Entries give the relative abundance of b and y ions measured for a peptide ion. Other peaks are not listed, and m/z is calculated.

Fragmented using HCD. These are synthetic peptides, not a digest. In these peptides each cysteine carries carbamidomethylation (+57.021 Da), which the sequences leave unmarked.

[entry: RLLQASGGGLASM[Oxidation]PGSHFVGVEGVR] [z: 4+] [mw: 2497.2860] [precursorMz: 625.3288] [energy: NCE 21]
mz height ion
256.171 3 b4++
270.192 1 b2
291.690 4 b5++
335.206 7 b6++
363.716 1 b7++
383.277 3 b3
392.227 11 b8++
414.219 2 y12+++
420.738 18 b9++
460.251 1 y4
477.280 27 b10++
492.242 5 y14+++
500.272 1 y9++
511.335 9 b4
512.799 19 b11++
515.921 12 y15+++
553.615 9 y16+++
556.315 5 b12++
572.623 7 y17+++
582.372 14 b5
591.630 6 y18+++
610.637 9 y19+++
616.341 9 y6
620.825 88 y12++
629.832 6 b13++
639.648 5 y20+++
663.327 2 y21+++
669.404 11 b6
694.343 10 y13++
715.410 1 y7
726.426 7 b7
737.859 61 y14++
773.378 100 y15++
783.447 6 b8
829.920 9 y16++
840.469 37 b9
858.430 9 y17++
886.941 8 y18++
915.452 11 y19++
953.553 8 b10
958.968 2 y20++
1024.590 3 b11
1240.643 1 y12

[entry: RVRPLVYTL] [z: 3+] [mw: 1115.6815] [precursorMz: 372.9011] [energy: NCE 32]
mz height ion
132.102 100 y1
206.643 5 b3++
233.150 11 y2
255.169 3 b4++
256.177 3 b2
311.711 52 b5++
361.245 87 b6++
412.278 5 b3
442.777 79 b7++
493.301 14 b8++
622.415 7 b5
721.483 15 b6
884.547 7 b7

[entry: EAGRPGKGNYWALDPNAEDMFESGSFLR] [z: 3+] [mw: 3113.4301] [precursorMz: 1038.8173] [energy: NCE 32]
mz height ion
175.119 25 y1
201.087 7 b2
288.203 8 y2
414.210 53 b4
434.225 4 b9++
435.271 9 y3
522.303 6 y4
568.284 5 b6
579.325 28 y5
608.797 8 b11++
644.315 32 b12++
666.357 67 y6
696.379 18 b7
700.857 17 b13++
753.400 6 b8
758.371 72 b14++
795.400 54 y7
800.359 30 y14++
867.443 15 b9
899.437 8 b17++
942.468 53 y8
1021.472 6 b19++
1073.508 59 y9
1188.535 59 y10
1216.586 13 b11
1287.623 21 b12
1317.578 41 y11
1388.615 31 y12
1400.707 16 b13
1502.658 19 y13
1515.734 66 b14
1599.711 100 y14
1714.738 13 y15

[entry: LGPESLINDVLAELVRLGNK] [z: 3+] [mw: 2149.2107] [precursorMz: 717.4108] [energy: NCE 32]
mz height ion
147.113 8 y1
171.113 9 b2
261.156 5 y2
268.166 5 b3
318.177 8 y3
343.719 2 y6++
397.208 13 b4
400.261 3 y7++
431.261 11 y4
464.782 4 y8++
484.240 9 b5
500.301 13 y9++
556.843 15 y10++
587.362 22 y5
597.324 9 b6
606.377 11 y11++
663.891 10 y12++
686.431 25 y6
710.408 3 b7
720.912 66 y13++
777.454 95 y14++
799.515 26 y7
824.451 2 b8
833.996 39 y15++
860.486 3 b16++
877.512 100 y16++
928.557 37 y8
939.478 9 b9
942.033 45 y17++
945.538 1 b18++
990.560 16 y18++
999.595 56 y9
1002.560 1 b19++
1019.071 25 y19++
1038.547 6 b10
1112.679 46 y10
1211.747 9 y11
1326.774 6 y12
1440.817 13 y13
1553.901 3 y14

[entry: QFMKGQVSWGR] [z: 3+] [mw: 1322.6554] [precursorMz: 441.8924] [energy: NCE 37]
mz height ion
175.119 84 y1
232.140 28 y2
276.134 3 b2
418.220 47 y3
459.251 7 y8++
505.252 100 y4
592.291 17 b5
604.320 25 y5
732.379 6 y6
789.400 24 y7
917.495 6 y8

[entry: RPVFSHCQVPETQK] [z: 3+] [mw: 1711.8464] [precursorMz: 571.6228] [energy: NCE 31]
mz height ion
147.113 18 y1
254.161 2 b2
275.171 7 y2
301.661 5 y5++
353.230 4 b3
362.698 24 b6++
376.219 20 y3
442.713 49 b7++
495.240 3 y8++
500.298 8 b4
505.262 4 y4
506.743 100 b8++
556.277 65 b9++
563.769 3 y9++
587.330 34 b5
602.314 99 y5
604.803 2 b10++
669.325 16 b11++
680.819 2 y11++
701.383 26 y6
719.848 6 b12++
724.389 43 b6
778.880 3 y13++
783.878 3 b13++
829.441 11 y7
884.420 10 b7
989.472 14 y8
1012.478 5 b8
1111.547 22 b9
1213.563 1 y10

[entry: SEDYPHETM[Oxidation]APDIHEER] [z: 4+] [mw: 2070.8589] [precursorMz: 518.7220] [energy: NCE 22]
mz height ion
175.119 1 y1
217.082 21 b2
285.635 2 y4++
304.162 1 y2
332.109 5 b3
342.177 14 y5++
433.204 2 y3
448.217 2 y7++
483.736 1 y8++
494.221 4 y12+++
495.172 1 b4
526.572 26 y13+++
553.708 1 b9++
557.253 1 y9++
570.263 1 y4
580.926 10 y14+++
589.227 1 b10++
607.777 1 y10++
619.269 100 y15+++
662.283 8 y16+++
672.298 1 y11++
695.267 2 b12++
789.354 2 y13++
1177.447 1 b10